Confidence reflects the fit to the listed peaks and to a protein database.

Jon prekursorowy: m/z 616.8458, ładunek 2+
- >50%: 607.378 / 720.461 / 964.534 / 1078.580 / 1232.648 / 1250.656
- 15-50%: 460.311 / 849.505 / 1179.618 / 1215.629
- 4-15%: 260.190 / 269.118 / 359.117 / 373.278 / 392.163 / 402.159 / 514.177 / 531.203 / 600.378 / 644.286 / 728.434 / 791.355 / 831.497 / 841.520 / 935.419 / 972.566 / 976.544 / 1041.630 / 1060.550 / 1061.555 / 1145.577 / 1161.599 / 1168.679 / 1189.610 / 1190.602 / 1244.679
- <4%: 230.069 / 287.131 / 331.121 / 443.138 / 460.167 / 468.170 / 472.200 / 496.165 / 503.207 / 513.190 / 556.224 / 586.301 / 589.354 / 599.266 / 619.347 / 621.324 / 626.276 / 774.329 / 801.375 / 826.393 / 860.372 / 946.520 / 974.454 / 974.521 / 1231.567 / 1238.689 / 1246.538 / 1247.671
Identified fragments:
y7	728.434
y8	841.520
y6	600.378
b3	392.163
y9	972.566
Putative peptide: M[+15.9949]LMLQGLIAAR (80%) or MLM[+15.9949]LQGLIAAR (10%)
The fragments leave the site open.
Protein's organism: Mus musculus

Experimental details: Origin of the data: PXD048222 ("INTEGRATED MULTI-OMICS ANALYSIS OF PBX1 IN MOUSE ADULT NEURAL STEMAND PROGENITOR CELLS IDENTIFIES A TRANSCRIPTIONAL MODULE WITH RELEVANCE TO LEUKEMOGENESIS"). The sample derives from Mus musculus. The peptides result from digestion with trypsin. The instrument used was timsTOF Pro 2. Multiply charged fragments may be listed at their singly charged m/z, since the data were charge-deconvoluted.